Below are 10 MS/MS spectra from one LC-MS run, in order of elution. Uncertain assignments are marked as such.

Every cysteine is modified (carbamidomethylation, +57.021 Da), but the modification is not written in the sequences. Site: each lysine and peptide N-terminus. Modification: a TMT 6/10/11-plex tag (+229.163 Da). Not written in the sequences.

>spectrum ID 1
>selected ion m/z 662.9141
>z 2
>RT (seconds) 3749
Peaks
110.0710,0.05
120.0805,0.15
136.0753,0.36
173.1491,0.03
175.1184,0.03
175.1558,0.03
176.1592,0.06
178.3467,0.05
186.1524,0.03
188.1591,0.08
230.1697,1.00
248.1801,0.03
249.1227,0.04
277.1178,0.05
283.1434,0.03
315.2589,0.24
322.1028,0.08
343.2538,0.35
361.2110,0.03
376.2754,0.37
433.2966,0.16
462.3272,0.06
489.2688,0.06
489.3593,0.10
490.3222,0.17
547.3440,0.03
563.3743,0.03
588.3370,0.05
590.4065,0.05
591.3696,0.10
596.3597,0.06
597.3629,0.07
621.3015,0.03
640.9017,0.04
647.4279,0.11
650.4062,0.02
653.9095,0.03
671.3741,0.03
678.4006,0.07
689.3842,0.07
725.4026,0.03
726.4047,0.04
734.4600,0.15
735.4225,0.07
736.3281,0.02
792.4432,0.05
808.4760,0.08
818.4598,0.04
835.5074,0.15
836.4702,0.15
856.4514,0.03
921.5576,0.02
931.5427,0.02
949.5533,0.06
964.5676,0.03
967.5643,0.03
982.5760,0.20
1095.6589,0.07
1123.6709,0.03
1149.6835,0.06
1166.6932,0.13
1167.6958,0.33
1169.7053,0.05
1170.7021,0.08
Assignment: LFTSGTIK 0.99
Precursor error: -2.4 ppm | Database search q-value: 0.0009 | Measured neutral mass: 1323.814 Da
What each peak is:
| m/z | ion |
|---|---|
| 376.2754 | y1 |
| 489.3593 | y2 |
| 590.4065 | y3 |
| 647.4279 | y4 |
| 734.4600 | y5 |
| 835.5074 | y6 |
| 982.5760 | y7 |
| 343.2538 | b1 |
| 490.3222 | b2 |
| 591.3696 | b3 |
| 678.4006 | b4 |
| 735.4225 | b5 |
| 836.4702 | b6 |
| 949.5533 | b7 |
| 964.5676 | y7-H2O |
| 818.4598 | b6-H2O |
| 931.5427 | b7-H2O |
| 315.2589 | a1 |
| 462.3272 | a2 |
| 563.3743 | a3 |
| 650.4062 | a4 |
| 808.4760 | a6 |
| 921.5576 | a7 |
| 653.9095 | prec-H2O^2+ |
| 249.1227 | int(FT) |
| 120.0805 | imm(F) |
| 230.1697 | intact tag |

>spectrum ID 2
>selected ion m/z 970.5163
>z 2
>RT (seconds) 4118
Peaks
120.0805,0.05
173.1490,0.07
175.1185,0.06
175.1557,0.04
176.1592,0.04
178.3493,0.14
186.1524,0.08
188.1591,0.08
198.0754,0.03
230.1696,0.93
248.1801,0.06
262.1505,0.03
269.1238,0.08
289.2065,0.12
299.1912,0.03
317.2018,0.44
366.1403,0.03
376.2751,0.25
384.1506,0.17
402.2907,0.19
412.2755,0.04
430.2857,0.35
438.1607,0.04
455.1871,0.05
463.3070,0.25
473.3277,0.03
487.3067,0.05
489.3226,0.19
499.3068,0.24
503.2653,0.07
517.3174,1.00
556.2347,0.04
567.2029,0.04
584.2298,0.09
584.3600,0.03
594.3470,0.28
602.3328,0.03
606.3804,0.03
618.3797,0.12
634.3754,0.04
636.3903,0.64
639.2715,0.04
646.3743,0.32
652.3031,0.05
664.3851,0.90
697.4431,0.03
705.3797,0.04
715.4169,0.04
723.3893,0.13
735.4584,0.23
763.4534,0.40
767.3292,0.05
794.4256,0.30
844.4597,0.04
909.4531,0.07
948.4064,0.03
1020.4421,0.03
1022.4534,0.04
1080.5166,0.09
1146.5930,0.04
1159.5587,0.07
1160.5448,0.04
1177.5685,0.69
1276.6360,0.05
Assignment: SLSFVPGNDAEMSK 0.99
Precursor error: +2.8 ppm | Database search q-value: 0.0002 | Measured neutral mass: 1939.018 Da
What each peak is:
| m/z | ion |
|---|---|
| 376.2751 | y1 |
| 463.3070 | y2 |
| 594.3470 | y3 |
| 723.3893 | y4 |
| 794.4256 | y5 |
| 909.4531 | y6 |
| 1080.5166 | y8 |
| 1177.5685 | y9 |
| 1276.6360 | y10 |
| 317.2018 | b1 |
| 430.2857 | b2 |
| 517.3174 | b3 |
| 664.3851 | b4 |
| 763.4534 | b5 |
| 1146.5930 | b9 |
| 705.3797 | y4-H2O |
| 1159.5587 | y9-H2O |
| 1160.5448 | y9-NH3 |
| 412.2755 | b2-H2O |
| 499.3068 | b3-H2O |
| 646.3743 | b4-H2O |
| 289.2065 | a1 |
| 402.2907 | a2 |
| 489.3226 | a3 |
| 636.3903 | a4 |
| 735.4584 | a5 |
| 269.1238 | int(PGN) |
| 384.1506 | int(PGND) |
| 455.1871 | int(PGNDA) |
| 584.2298 | int(PGNDAE) |
| 120.0805 | imm(F) |
| 230.1696 | intact tag |

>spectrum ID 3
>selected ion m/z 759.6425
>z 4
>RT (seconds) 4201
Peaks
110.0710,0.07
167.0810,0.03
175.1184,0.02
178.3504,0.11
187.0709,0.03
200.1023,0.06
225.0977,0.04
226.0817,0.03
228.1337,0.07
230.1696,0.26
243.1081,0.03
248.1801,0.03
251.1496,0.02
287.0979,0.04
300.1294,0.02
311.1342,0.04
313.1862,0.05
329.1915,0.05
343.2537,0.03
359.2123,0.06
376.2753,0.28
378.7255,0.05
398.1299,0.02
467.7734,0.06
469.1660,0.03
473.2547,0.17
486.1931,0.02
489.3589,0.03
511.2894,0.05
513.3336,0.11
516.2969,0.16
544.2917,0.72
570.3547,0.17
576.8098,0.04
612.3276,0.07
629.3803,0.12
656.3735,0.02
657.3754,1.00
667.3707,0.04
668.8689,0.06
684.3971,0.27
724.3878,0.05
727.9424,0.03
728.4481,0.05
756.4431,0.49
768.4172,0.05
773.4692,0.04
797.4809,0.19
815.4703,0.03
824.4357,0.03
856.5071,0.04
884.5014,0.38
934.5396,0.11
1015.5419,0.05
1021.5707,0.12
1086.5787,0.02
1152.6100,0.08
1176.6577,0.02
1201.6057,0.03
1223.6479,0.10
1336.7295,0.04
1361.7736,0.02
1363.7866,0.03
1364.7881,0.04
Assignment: ENALVQMADGNQAQLAMSHLNGHK 0.99
Precursor error: -2.4 ppm | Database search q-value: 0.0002 | Measured neutral mass: 3034.541 Da
What each peak is:
| m/z | ion |
|---|---|
| 376.2753 | y1 |
| 513.3336 | y2 |
| 570.3547 | y3 |
| 684.3971 | y4 |
| 797.4809 | y5 |
| 934.5396 | y6 |
| 467.7734 | y6^2+ |
| 1021.5707 | y7 |
| 511.2894 | y7^2+ |
| 1152.6100 | y8 |
| 576.8098 | y8^2+ |
| 1223.6479 | y9 |
| 612.3276 | y9^2+ |
| 1336.7295 | y10 |
| 668.8689 | y10^2+ |
| 768.4172 | y12^2+ |
| 359.2123 | b1 |
| 473.2547 | b2 |
| 544.2917 | b3 |
| 657.3754 | b4 |
| 756.4431 | b5 |
| 884.5014 | b6 |
| 1015.5419 | b7 |
| 1086.5787 | b8 |
| 1201.6057 | b9 |
| 667.3707 | y4-NH3 |
| 724.3878 | y11-NH3^2+ |
| 516.2969 | a3 |
| 629.3803 | a4 |
| 728.4481 | a5 |
| 856.5071 | a6 |
| 187.0709 | int(AD) |
| 200.1023 | int(QA) |
| 225.0977 | int(SH) |
| 228.1337 | int(VQ) |
| 243.1081 | int(NQ) |
| 251.1496 | int(HL) |
| 287.0979 | int(DGN) |
| 300.1294 | int(GNQ) |
| 313.1862 | int(AQL) |
| 110.0710 | imm(H) |
| 230.1696 | intact tag |

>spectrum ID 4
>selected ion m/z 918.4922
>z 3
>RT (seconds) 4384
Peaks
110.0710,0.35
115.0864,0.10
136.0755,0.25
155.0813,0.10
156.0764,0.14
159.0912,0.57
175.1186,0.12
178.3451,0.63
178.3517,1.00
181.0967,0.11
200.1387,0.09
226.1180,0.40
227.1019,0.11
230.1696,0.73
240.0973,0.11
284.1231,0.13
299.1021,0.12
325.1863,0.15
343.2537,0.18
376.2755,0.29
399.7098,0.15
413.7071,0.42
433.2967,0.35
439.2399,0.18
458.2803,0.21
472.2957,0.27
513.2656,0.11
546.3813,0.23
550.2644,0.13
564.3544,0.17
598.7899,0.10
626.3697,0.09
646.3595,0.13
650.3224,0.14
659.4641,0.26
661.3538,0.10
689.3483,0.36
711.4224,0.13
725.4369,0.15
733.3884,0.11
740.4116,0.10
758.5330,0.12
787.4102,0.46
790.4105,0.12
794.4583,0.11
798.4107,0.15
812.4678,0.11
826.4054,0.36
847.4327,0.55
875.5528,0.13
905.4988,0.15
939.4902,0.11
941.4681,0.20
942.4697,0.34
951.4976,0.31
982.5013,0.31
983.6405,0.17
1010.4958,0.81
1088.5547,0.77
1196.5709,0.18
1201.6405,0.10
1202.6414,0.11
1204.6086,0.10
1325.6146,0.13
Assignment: IEGCHICTSVTPGEPQVLLGK 0.98
Precursor error: -4.0 ppm | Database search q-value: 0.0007 | Measured neutral mass: 2752.455 Da
What each peak is:
| m/z | ion |
|---|---|
| 376.2755 | y1 |
| 433.2967 | y2 |
| 546.3813 | y3 |
| 659.4641 | y4 |
| 758.5330 | y5 |
| 983.6405 | y7 |
| 343.2537 | b1 |
| 472.2957 | b2 |
| 689.3483 | b4 |
| 826.4054 | b5 |
| 413.7071 | b5^2+ |
| 939.4902 | b6 |
| 550.2644 | b7^2+ |
| 661.3538 | a4 |
| 798.4107 | a5 |
| 284.1231 | int(PGE) |
| 325.1863 | int(PQV) |
| 110.0710 | imm(H) |
| 230.1696 | intact tag |

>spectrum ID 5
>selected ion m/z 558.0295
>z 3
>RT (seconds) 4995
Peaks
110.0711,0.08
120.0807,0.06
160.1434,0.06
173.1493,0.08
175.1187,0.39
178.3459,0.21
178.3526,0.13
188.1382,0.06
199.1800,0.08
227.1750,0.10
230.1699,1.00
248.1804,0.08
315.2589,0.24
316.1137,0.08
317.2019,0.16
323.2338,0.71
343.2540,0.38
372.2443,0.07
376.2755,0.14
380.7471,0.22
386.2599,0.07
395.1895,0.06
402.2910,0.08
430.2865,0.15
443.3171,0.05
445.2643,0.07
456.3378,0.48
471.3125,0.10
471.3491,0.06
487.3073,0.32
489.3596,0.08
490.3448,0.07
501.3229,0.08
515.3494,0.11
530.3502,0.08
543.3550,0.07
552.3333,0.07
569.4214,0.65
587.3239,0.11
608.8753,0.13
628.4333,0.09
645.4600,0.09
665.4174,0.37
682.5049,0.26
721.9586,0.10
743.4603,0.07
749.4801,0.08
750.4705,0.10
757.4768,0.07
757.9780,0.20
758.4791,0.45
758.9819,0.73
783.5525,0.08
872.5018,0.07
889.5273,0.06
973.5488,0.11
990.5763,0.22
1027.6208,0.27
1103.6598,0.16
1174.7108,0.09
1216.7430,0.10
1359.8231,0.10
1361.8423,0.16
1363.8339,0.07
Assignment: LLLTIEDLKR 0.65; LLTLIEDLKR 0.05
The peaks leave doubt about the order of one residue pair.
Measured neutral mass: 1671.067 Da
What each peak is under the best match:
| m/z | ion |
|---|---|
| 175.1187 | y1 |
| 645.4600 | y3 |
| 323.2338 | y3^2+ |
| 380.7471 | y4^2+ |
| 889.5273 | y5 |
| 445.2643 | y5^2+ |
| 1103.6598 | y7 |
| 552.3333 | y7^2+ |
| 1216.7430 | y8 |
| 608.8753 | y8^2+ |
| 665.4174 | y9^2+ |
| 343.2540 | b1 |
| 456.3378 | b2 |
| 569.4214 | b3 |
| 783.5525 | b5 |
| 1027.6208 | b7 |
| 749.4801 | b9^2+ |
| 515.3494 | y2-NH3 |
| 628.4333 | y3-NH3 |
| 743.4603 | y4-NH3 |
| 872.5018 | y5-NH3 |
| 315.2589 | a1 |
| 199.1800 | int(LL-CO) |
| 227.1750 | int(LL) |
| 471.3491 | int(LK) |
| 230.1699 | intact tag |

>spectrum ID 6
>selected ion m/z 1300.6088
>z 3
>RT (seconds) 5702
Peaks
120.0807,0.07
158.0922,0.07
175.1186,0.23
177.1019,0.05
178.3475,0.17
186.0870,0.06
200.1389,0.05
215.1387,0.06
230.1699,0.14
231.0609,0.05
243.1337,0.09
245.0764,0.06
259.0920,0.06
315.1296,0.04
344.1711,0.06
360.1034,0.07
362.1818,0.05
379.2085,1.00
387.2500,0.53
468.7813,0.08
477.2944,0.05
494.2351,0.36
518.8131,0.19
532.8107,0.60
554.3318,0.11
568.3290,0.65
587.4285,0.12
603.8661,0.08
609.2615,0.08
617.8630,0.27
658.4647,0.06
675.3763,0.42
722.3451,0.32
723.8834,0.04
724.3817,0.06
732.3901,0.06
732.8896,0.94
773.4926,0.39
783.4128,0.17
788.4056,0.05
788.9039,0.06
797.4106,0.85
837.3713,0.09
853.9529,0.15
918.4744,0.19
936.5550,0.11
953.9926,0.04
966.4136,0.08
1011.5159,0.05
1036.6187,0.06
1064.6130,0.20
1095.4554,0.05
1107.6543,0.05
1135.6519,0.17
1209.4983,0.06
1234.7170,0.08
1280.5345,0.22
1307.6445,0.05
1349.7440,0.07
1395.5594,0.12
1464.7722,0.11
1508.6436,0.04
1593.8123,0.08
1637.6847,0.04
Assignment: KADYQAVDDEIEANIEEIDANEEDIDDGFR 0.99
Precursor error: -5.9 ppm | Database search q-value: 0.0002 | Measured neutral mass: 3898.805 Da
What each peak is:
| m/z | ion |
|---|---|
| 175.1186 | y1 |
| 379.2085 | y3 |
| 494.2351 | y4 |
| 609.2615 | y5 |
| 722.3451 | y6 |
| 837.3713 | y7 |
| 966.4136 | y8 |
| 1095.4554 | y9 |
| 1209.4983 | y10 |
| 1280.5345 | y11 |
| 1395.5594 | y12 |
| 1508.6436 | y13 |
| 1637.6847 | y14 |
| 587.4285 | b1 |
| 658.4647 | b2 |
| 773.4926 | b3 |
| 387.2500 | b3^2+ |
| 936.5550 | b4 |
| 468.7813 | b4^2+ |
| 1064.6130 | b5 |
| 532.8107 | b5^2+ |
| 1135.6519 | b6 |
| 568.3290 | b6^2+ |
| 1234.7170 | b7 |
| 617.8630 | b7^2+ |
| 1349.7440 | b8 |
| 675.3763 | b8^2+ |
| 1464.7722 | b9 |
| 732.8896 | b9^2+ |
| 1593.8123 | b10 |
| 797.4106 | b10^2+ |
| 853.9529 | b11^2+ |
| 918.4744 | b12^2+ |
| 953.9926 | b13^2+ |
| 158.0922 | y1-NH3 |
| 362.1818 | y3-NH3 |
| 723.8834 | b9-H2O^2+ |
| 724.3817 | b9-NH3^2+ |
| 788.4056 | b10-H2O^2+ |
| 788.9039 | b10-NH3^2+ |
| 1036.6187 | a5 |
| 1107.6543 | a6 |
| 186.0870 | int(AN) |
| 215.1387 | int(EI-CO) |
| 231.0609 | int(DD) |
| 243.1337 | int(EI) |
| 245.0764 | int(DE) |
| 259.0920 | int(EE) |
| 315.1296 | int(EAN) |
| 360.1034 | int(DDE) |
| 120.0807 | imm(F) |
| 230.1699 | intact tag |

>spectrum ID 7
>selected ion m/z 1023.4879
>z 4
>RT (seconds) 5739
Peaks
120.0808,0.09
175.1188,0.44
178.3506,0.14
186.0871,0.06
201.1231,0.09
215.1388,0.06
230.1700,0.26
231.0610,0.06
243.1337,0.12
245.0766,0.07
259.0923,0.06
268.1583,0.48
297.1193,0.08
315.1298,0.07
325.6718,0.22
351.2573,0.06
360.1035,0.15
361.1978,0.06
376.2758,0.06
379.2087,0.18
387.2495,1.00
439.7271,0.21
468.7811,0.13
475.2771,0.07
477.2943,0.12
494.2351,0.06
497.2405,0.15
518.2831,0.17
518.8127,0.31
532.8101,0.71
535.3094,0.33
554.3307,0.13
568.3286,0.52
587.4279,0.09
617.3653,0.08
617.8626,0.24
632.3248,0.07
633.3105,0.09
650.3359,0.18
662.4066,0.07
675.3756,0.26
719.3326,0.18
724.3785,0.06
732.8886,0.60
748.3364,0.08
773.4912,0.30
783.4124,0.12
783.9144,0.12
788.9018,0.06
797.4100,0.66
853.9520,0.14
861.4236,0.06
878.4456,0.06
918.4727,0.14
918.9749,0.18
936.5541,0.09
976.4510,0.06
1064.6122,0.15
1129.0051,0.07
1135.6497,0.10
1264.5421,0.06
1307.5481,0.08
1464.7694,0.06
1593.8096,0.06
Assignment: KADYQAVDDEIEANLEEFDISEDDIDDGFRR 0.99
Precursor error: -2.6 ppm | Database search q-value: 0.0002 | Measured neutral mass: 4089.922 Da
What each peak is:
| m/z | ion |
|---|---|
| 175.1188 | y1 |
| 535.3094 | y4 |
| 268.1583 | y4^2+ |
| 650.3359 | y5 |
| 325.6718 | y5^2+ |
| 878.4456 | y7 |
| 439.7271 | y7^2+ |
| 497.2405 | y8^2+ |
| 719.3326 | y12^2+ |
| 587.4279 | b1 |
| 773.4912 | b3 |
| 387.2495 | b3^2+ |
| 936.5541 | b4 |
| 468.7811 | b4^2+ |
| 1064.6122 | b5 |
| 532.8101 | b5^2+ |
| 1135.6497 | b6 |
| 568.3286 | b6^2+ |
| 617.8626 | b7^2+ |
| 675.3756 | b8^2+ |
| 1464.7694 | b9 |
| 732.8886 | b9^2+ |
| 1593.8096 | b10 |
| 797.4100 | b10^2+ |
| 853.9520 | b11^2+ |
| 918.4727 | b12^2+ |
| 518.2831 | y4-NH3 |
| 632.3248 | y5-H2O |
| 633.3105 | y5-NH3 |
| 748.3364 | y6-NH3 |
| 861.4236 | y7-NH3 |
| 976.4510 | y8-NH3 |
| 1307.5481 | y11-NH3 |
| 724.3785 | b9-NH3^2+ |
| 788.9018 | b10-NH3^2+ |
| 186.0871 | int(AN) |
| 201.1231 | int(IS) |
| 215.1388 | int(EI-CO) |
| 231.0610 | int(DD) |
| 243.1337 | int(EI) |
| 245.0766 | int(DE) |
| 259.0923 | int(EE) |
| 297.1193 | int(EAN-H2O) |
| 315.1298 | int(EAN) |
| 360.1035 | int(DDE) |
| 361.1978 | int(GFR) |
| 120.0808 | imm(F) |
| 230.1700 | intact tag |
| 918.9749 | b12^2+ M+1 |

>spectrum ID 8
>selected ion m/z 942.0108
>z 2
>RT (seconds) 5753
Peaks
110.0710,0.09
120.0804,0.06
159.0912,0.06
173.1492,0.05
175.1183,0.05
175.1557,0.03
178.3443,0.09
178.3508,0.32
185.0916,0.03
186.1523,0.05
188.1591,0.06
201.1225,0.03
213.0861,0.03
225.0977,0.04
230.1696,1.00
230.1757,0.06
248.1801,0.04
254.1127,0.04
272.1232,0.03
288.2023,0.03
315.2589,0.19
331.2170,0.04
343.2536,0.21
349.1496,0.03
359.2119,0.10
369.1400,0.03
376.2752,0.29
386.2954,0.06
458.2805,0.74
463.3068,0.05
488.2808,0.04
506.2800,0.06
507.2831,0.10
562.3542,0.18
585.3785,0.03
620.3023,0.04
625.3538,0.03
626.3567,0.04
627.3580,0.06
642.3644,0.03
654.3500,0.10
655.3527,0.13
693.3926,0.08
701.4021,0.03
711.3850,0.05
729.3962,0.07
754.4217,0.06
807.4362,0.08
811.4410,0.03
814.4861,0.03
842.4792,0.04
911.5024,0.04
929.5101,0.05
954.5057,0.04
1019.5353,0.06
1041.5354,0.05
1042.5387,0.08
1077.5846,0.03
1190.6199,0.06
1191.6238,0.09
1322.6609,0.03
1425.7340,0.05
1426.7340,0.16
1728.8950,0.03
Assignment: IDPSSLSFNMWK 0.99
Precursor error: +0.3 ppm | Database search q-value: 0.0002 | Measured neutral mass: 1882.007 Da
What each peak is:
| m/z | ion |
|---|---|
| 376.2752 | y1 |
| 562.3542 | y2 |
| 693.3926 | y3 |
| 807.4362 | y4 |
| 954.5057 | y5 |
| 1041.5354 | y6 |
| 1425.7340 | y10 |
| 343.2536 | b1 |
| 458.2805 | b2 |
| 642.3644 | b4 |
| 729.3962 | b5 |
| 842.4792 | b6 |
| 929.5101 | b7 |
| 1190.6199 | b9 |
| 711.3850 | b5-H2O |
| 911.5024 | b7-H2O |
| 315.2589 | a1 |
| 701.4021 | a5 |
| 814.4861 | a6 |
| 254.1127 | int(PSS-H2O) |
| 272.1232 | int(PSS) |
| 349.1496 | int(SFN) |
| 120.0804 | imm(F) |
| 159.0912 | imm(W) |
| 230.1696 | intact tag |

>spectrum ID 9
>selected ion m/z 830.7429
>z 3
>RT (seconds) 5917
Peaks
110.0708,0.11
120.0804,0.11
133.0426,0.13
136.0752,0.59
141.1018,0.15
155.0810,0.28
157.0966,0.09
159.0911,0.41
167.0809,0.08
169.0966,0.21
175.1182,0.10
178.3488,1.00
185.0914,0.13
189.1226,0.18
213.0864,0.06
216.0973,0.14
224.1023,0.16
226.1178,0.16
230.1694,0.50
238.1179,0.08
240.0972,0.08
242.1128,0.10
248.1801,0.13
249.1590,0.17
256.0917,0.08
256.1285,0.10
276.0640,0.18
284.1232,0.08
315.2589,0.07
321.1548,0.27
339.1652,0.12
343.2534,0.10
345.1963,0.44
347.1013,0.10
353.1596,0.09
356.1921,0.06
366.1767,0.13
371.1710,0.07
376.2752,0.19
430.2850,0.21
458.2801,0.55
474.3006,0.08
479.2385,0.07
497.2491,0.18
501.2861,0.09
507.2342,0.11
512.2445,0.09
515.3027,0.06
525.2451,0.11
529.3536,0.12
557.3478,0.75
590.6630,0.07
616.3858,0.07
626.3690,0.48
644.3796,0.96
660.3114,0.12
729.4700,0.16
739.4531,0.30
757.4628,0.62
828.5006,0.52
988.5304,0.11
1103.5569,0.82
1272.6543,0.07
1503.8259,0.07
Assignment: DLVSLACDPASQQPGPSWYLG 0.90
Precursor error: -1.2 ppm | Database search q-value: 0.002 | Measured neutral mass: 2489.207 Da
What each peak is:
| m/z | ion |
|---|---|
| 189.1226 | y2 |
| 345.1963 | b1 |
| 458.2801 | b2 |
| 557.3478 | b3 |
| 644.3796 | b4 |
| 757.4628 | b5 |
| 828.5006 | b6 |
| 988.5304 | b7 |
| 1103.5569 | b8 |
| 626.3690 | b4-H2O |
| 739.4531 | b5-H2O |
| 430.2850 | a2 |
| 529.3536 | a3 |
| 616.3858 | a4 |
| 729.4700 | a5 |
| 141.1018 | int(PA-CO) |
| 155.0810 | int(PG) |
| 157.0966 | int(PS-CO) |
| 167.0809 | int(PS-H2O) |
| 169.0966 | int(PA) |
| 185.0914 | int(PS) |
| 213.0864 | int(DP) |
| 216.0973 | int(SQ) |
| 224.1023 | int(GPS-H2O) |
| 226.1178 | int(QP) |
| 238.1179 | int(PAS-H2O) |
| 242.1128 | int(GPS) |
| 256.1285 | int(PAS) |
| 276.0640 | int(CD) |
| 284.1232 | int(DPA) |
| 339.1652 | int(PGPS) |
| 347.1013 | int(ACD) |
| 353.1596 | int(PSW-H2O) |
| 371.1710 | int(PSW) |
| 512.2445 | int(PASQQ) |
| 525.2451 | int(PGPSW) |
| 133.0426 | imm(C(cam)) |
| 136.0752 | imm(Y) |
| 159.0911 | imm(W) |
| 230.1694 | intact tag |

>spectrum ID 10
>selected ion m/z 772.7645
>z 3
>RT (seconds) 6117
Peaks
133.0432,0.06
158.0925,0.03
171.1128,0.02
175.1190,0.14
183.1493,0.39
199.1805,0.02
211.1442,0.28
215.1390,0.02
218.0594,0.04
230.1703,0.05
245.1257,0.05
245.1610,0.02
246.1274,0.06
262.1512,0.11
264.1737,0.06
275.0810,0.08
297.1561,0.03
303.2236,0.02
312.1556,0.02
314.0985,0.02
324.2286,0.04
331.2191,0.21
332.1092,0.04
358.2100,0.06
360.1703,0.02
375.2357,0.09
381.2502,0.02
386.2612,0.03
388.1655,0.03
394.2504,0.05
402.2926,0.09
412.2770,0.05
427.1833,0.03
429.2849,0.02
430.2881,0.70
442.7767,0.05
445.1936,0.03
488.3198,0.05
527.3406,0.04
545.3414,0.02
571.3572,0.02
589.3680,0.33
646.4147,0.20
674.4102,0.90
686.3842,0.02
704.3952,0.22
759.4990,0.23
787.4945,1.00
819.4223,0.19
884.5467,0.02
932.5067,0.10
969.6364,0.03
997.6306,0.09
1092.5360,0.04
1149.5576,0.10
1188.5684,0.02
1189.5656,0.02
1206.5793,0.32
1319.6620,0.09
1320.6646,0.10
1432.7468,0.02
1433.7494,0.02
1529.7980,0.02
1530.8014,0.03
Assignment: TVPFLPLLGGCIDDTILSR 0.99
Precursor error: -2.0 ppm | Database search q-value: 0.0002 | Measured neutral mass: 2315.272 Da
What each peak is:
| m/z | ion |
|---|---|
| 175.1190 | y1 |
| 262.1512 | y2 |
| 375.2357 | y3 |
| 488.3198 | y4 |
| 589.3680 | y5 |
| 704.3952 | y6 |
| 819.4223 | y7 |
| 932.5067 | y8 |
| 1092.5360 | y9 |
| 1149.5576 | y10 |
| 1206.5793 | y11 |
| 1319.6620 | y12 |
| 1432.7468 | y13 |
| 1529.7980 | y14 |
| 331.2191 | b1 |
| 430.2881 | b2 |
| 527.3406 | b3 |
| 674.4102 | b4 |
| 787.4945 | b5 |
| 884.5467 | b6 |
| 997.6306 | b7 |
| 158.0925 | y1-NH3 |
| 245.1257 | y2-NH3 |
| 358.2100 | y3-NH3 |
| 571.3572 | y5-H2O |
| 686.3842 | y6-H2O |
| 1188.5684 | y11-H2O |
| 412.2770 | b2-H2O |
| 303.2236 | a1 |
| 402.2926 | a2 |
| 646.4147 | a4 |
| 759.4990 | a5 |
| 969.6364 | a7 |
| 171.1128 | int(LG) |
| 183.1493 | int(LP-CO) |
| 211.1442 | int(LP) |
| 215.1390 | int(TI) |
| 218.0594 | int(GC) |
| 275.0810 | int(GGC) |
| 314.0985 | int(DDT-H2O) |
| 324.2286 | int(LPL) |
| 332.1092 | int(DDT) |
| 381.2502 | int(PLLG) |
| 388.1655 | int(LGGC) |
| 445.1936 | int(IDDT) |
| 133.0432 | imm(C(cam)) |
| 230.1703 | intact tag |
| 1189.5656 | y11-H2O M+1 |
| 1320.6646 | y12 M+1 |
| 1433.7494 | y13 M+1 |
| 1530.8014 | y14 M+1 |

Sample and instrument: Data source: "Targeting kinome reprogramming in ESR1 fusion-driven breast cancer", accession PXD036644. Species listed for the study: Homo sapiens and Mus musculus. The sample: material: patient-derived xenograft tumor; clinical group: ER-positive breast cancer; fraction: 05. The enzyme used for digestion was trypsin. Instrument = LTQ Orbitrap; fragmentation = HCD.